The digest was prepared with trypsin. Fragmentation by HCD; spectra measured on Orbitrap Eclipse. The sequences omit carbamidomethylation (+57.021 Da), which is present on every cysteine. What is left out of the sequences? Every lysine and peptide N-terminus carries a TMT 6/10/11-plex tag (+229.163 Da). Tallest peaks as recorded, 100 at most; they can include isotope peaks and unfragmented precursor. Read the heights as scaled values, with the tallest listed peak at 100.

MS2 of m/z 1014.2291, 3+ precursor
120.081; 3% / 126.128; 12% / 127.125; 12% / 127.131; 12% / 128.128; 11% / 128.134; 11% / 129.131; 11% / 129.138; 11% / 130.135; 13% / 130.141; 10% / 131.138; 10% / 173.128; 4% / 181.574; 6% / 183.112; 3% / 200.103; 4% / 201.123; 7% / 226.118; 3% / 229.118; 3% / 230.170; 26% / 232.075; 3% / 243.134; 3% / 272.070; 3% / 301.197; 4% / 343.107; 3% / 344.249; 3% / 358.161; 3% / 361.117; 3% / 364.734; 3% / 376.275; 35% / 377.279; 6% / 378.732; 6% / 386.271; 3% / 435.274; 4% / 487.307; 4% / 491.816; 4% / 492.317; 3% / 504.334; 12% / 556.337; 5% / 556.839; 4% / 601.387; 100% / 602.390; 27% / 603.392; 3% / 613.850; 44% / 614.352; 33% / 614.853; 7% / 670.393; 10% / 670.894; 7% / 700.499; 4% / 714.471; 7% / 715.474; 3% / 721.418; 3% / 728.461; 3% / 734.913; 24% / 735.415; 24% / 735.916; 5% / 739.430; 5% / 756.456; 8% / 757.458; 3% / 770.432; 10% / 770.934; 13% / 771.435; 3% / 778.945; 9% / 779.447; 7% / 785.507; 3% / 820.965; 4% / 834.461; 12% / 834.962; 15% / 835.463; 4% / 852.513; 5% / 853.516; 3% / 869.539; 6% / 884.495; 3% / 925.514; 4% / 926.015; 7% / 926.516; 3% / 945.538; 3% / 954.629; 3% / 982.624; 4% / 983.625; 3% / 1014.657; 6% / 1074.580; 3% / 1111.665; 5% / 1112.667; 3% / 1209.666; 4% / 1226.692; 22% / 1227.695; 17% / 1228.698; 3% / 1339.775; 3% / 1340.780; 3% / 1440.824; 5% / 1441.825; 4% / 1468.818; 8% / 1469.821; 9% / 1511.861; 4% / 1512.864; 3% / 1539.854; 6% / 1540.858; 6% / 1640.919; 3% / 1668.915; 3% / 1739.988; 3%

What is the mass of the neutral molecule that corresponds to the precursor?
The neutral mass is 3039.665 Da, from (m/z − 1.00728) × 3.

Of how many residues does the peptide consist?
22 residues in total.

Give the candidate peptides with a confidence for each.
  RIQEIIEDLEAQVTVECAIPQK: very high

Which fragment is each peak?
reporter: 126.128
reporter: 127.125
reporter: 127.131
reporter: 128.128
reporter: 128.134
reporter: 129.131
reporter: 129.138
reporter: 130.135
reporter: 130.141
reporter: 131.138
internal VT-CO: 173.128
internal VT-H2O: 183.112
internal AQ: 200.103
internal VT: 201.123
internal PQ: 226.118
internal DL: 229.118
tag ion: 230.170
internal CA: 232.075
internal EI: 243.134
y3++: 301.197
internal ECA-H2O: 343.107
internal IED: 358.161
internal ECA: 361.117
y1+: 376.275
y1+ 13C: 377.279
b4++: 378.732
b1+: 386.271
b5++: 435.274
y2-NH3+: 487.307
b6++: 491.816
b6++ 13C: 492.317
y2+: 504.334
b7++: 556.337
b7++ 13C: 556.839
y3+: 601.387
y3+ 13C: 602.390
y3+ 13C2: 603.392
b8++: 613.850
b8++ 13C: 614.352
b8++ 13C2: 614.853
b9++: 670.393
b9++ 13C: 670.894
y4+: 714.471
y4+ 13C: 715.474
a4+: 728.461
b10++: 734.913
b10++ 13C: 735.415
b10++ 13C2: 735.916
b4-NH3+: 739.430
b4+: 756.456
b4+ 13C: 757.458
b11++: 770.432
b11++ 13C: 770.934
b11++ 13C2: 771.435
y5+: 785.507
b12++: 834.461
b12++ 13C: 834.962
b12++ 13C2: 835.463
b5-NH3+: 852.513
b5-NH3+ 13C: 853.516
b5+: 869.539
b14-H2O++: 925.514
b14-H2O++ 13C: 926.015
b14-H2O++ 13C2: 926.516
y6+: 945.538
a6+: 954.629
b6+: 982.624
b6+ 13C: 983.625
y7+: 1074.580
b7+: 1111.665
b7+ 13C: 1112.667
b8-NH3+: 1209.666
b8+: 1226.692
b8+ 13C: 1227.695
b8+ 13C2: 1228.698
b9+: 1339.775
b9+ 13C: 1340.780
a10+: 1440.824
a10+ 13C: 1441.825
b10+: 1468.818
b10+ 13C: 1469.821
a11+: 1511.861
a11+ 13C: 1512.864
b11+: 1539.854
b11+ 13C: 1540.858

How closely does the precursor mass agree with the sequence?
Theory gives m/z 1014.2299; the error is then -0.8 ppm.